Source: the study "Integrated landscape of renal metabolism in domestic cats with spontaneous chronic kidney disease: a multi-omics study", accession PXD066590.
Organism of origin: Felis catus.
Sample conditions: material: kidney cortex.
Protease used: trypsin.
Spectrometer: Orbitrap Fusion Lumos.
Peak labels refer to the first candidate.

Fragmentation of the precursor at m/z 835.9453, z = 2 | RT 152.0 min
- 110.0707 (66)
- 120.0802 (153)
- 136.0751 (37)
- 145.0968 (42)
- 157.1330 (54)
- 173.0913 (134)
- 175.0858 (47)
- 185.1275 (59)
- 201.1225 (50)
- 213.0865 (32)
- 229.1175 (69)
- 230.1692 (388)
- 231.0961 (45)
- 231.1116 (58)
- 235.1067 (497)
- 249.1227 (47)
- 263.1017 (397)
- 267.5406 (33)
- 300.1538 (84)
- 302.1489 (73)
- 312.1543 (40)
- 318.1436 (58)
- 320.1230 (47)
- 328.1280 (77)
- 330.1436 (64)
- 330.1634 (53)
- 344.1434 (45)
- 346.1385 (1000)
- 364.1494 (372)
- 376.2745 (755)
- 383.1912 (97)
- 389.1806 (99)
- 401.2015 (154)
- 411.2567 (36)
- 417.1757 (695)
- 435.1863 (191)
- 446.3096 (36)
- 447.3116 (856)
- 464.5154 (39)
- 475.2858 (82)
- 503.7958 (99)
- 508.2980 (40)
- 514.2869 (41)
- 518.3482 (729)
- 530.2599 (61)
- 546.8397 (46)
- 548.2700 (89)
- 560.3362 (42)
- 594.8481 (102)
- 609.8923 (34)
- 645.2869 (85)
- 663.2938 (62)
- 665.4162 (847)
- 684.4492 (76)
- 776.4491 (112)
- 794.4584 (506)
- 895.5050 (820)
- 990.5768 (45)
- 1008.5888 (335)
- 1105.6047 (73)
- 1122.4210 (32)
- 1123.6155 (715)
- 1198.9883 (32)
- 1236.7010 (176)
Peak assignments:
- y1, 376.2745
- y2, 447.3116
- y3, 518.3482
- y4, 665.4162
- y5, 794.4584
- y6, 895.5050
- y7, 1008.5888
- y8, 1123.6155
- y9, 1236.7010
- b2, 263.1017
- b3, 364.1494
- b4, 435.1863
- b5, 548.2700
- b6, 663.2938
- y5-H2O, 776.4491
- y7-H2O, 990.5768
- y8-H2O, 1105.6047
- b3-H2O, 346.1385
- b4-H2O, 417.1757
- b5-H2O, 530.2599
- b6-H2O, 645.2869
- a2, 235.1067
- internal-TA-CO, 145.0968
- internal-AI-CO, 157.1330
- internal-TA, 173.0913
- internal-AI, 185.1275
- internal-ID-CO, 201.1225
- internal-TE-H2O, 213.0865
- internal-ID, 229.1175
- internal-TE, 231.0961
- internal-FT-H2O, 231.1116
- internal-FT, 249.1227
- internal-AID, 300.1538
- internal-DLT-H2O, 312.1543
- internal-DLT, 330.1634
- internal-TAID, 401.2015
- immonium F, 120.0802
- tag ion, 230.1692
Hits:
* DFTAIDLTEFAAK[TMT6plex] (very high)
Modifications: a TMT 6/10/11-plex tag on K13; Chemical formula: C74[13C]4H120N15[15N]O24; Precursor error: -0.3 ppm; Protein: Acetyl-CoA acyltransferase 2 (ACAA2, A0ABI7Y556); Species: Felis catus